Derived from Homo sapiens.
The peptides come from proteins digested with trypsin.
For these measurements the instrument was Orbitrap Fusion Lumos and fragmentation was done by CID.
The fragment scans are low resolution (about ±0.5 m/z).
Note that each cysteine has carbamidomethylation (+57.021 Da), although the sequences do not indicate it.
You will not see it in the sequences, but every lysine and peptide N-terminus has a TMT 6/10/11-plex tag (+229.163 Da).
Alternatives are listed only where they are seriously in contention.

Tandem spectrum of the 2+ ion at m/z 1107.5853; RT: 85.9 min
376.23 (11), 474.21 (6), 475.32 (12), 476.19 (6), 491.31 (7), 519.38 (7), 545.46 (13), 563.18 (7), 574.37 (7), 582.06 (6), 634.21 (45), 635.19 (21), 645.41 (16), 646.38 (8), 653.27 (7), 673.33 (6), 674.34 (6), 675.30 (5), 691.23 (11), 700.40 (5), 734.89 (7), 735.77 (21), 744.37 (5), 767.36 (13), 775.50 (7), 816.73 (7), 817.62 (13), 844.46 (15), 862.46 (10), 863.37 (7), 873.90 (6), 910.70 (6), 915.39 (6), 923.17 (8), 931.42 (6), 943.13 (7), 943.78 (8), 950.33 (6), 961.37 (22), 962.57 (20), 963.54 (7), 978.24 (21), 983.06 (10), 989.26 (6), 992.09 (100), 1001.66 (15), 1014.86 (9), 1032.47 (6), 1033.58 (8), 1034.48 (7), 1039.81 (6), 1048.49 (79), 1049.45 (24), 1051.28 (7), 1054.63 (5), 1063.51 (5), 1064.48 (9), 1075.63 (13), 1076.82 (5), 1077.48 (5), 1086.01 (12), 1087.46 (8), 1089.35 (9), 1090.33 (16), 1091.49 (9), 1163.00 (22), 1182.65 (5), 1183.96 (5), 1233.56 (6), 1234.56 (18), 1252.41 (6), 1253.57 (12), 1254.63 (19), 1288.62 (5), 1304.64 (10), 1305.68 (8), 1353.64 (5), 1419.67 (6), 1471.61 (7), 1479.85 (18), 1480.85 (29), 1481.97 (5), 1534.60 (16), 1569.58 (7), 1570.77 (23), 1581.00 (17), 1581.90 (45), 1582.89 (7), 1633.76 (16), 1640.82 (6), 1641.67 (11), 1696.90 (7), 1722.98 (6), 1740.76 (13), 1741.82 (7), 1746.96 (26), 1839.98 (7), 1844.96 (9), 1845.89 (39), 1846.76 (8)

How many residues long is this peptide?
It has 20 residues.

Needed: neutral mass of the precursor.
The m/z less the proton mass (1.00728), all multiplied by 2, is 2213.156 Da.

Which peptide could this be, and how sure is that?
MIAETSSGGVAANDVIVHIT
Confidence: 0.99
Alternative assignments: none close

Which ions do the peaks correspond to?
1048.49 -> b19^2; 844.46 -> b6-H2O; 1740.76 -> y18; 545.46 -> b3; 862.46 -> b6; 1304.64 -> b12; 1844.96 -> b17; 1305.68 -> b12 M+1; 863.37 -> b6 M+1; 1741.82 -> y18 M+1; 775.50 -> b5; 674.34 -> b4; 931.42 -> b7-H2O; 474.21 -> b2; 1722.98 -> y18-H2O; 910.70 -> y8; 1233.56 -> b11; 1063.51 -> b9

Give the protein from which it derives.
Aldehyde dehydrogenase, dimeric NADP-preferring (ALDH3A1, P30838), residues 377 to 396.

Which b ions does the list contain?
b2, b3, b4, b5, b6, b9, b11, b12, b17 and b19.

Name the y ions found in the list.
y8 and y18.

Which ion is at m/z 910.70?
m/z 910.70 is y8: the last 8 residues (NDVIVHIT), charge 1+.